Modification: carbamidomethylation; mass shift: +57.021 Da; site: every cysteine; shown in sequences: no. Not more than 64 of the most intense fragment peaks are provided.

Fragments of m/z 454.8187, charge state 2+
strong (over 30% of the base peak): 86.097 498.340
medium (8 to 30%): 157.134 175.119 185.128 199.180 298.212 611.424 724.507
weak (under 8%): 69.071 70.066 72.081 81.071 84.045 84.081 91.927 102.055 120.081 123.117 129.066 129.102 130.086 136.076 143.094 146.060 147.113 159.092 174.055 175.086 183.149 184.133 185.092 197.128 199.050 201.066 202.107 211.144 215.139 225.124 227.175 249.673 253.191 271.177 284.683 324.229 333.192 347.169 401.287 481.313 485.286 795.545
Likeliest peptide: IAIIPILR (0.99)
Calculated monoisotopic mass: 907.6219 Da
Explained intensity: 75%
Backbone bonds with an ion: 6 of 7
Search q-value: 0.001
Protein: Uracil phosphoribosyltransferase (upp, B5Y8G7)
Residues the ladder does not order: none
Fragment ions: immonium P = 70.066, immonium L/I = 86.097, a2 = 157.134, y1 = 175.119, internal-IP-CO = 183.149, b2 = 185.128, internal-II-CO = 199.180, internal-IP = 211.144, internal-II = 227.175, y4 2+ = 249.673, y2-NH3 = 271.177, b3 = 298.212, internal-IIP = 324.229, y3 = 401.287, y4-NH3 = 481.313, y4 = 498.340, y5 = 611.424, y6 = 724.507, y7 = 795.545

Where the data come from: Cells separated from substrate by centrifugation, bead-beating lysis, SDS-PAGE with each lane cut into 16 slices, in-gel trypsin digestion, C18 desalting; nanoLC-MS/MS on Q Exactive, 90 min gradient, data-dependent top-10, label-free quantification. Sample details: organism: SEM1b microbial consortium (Ruminiclostridium thermocellum, Coprothermobacter proteolyticus, Methanothermobacter thermautotrophicus and others); material: cells from culture; medium: spruce cellulose medium; time: 13 h. Digestion enzyme: trypsin. Fragmentation was carried out by HCD, with Q Exactive as the instrument.